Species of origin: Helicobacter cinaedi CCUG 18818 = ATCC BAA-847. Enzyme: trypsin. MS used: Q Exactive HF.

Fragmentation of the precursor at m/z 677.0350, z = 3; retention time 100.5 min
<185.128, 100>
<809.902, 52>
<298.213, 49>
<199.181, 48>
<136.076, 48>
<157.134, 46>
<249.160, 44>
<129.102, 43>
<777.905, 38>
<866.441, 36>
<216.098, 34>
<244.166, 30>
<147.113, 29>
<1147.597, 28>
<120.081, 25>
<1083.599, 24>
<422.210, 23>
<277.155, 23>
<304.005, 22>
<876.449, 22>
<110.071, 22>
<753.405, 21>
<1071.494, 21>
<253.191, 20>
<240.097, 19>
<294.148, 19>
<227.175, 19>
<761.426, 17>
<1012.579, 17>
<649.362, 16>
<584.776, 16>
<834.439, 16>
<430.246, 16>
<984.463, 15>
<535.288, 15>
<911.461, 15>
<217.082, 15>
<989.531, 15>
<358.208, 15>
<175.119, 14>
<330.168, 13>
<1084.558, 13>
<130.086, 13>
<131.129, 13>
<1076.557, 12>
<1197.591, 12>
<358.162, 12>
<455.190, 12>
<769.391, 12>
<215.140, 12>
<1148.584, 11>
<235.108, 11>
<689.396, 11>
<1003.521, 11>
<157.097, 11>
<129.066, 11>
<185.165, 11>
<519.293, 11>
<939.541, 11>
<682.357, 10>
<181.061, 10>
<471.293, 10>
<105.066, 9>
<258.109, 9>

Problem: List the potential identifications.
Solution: IAIIGGSGNVGSHIAFLGAM[+15.9949]K - confident, 99%

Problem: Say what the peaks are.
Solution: 110.071 Imm-H, 120.081 Imm-F, 129.102 y1-H2O+, 130.086 y1-NH3+, 147.113 y1+, 157.134 a2+, 185.128 b2+, 294.148 y2+, 298.213 b3+, 358.208 y4-CH4SO+, 422.210 y4+, 471.293 y5-CH4SO+, 535.288 y5+, 682.357 y6+, 689.396 y7-CH4SO+, 753.405 y7+, 777.905 y17-CH4SO++, 809.902 y17++, 866.441 y18++, 939.541 b11+, 1003.521 y9+, 1083.599 y11-CH4SO+, 1147.597 y11+

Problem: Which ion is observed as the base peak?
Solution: You are looking at b2+ at m/z 185.128, which corresponds to the first 2 residues (IA), charge 1+.

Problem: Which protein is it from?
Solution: Malate dehydrogenase (mdh, A0AAI8MPJ8), residues 5 to 25.

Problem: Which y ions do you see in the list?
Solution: y1, y2, y4, y5, y6, y7, y9, y11, y17 and y18.

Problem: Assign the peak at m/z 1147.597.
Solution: The ion y11+ gives the peak at m/z 1147.597; it corresponds to the last 11 residues (GSHIAFLGAMK), charge 1+.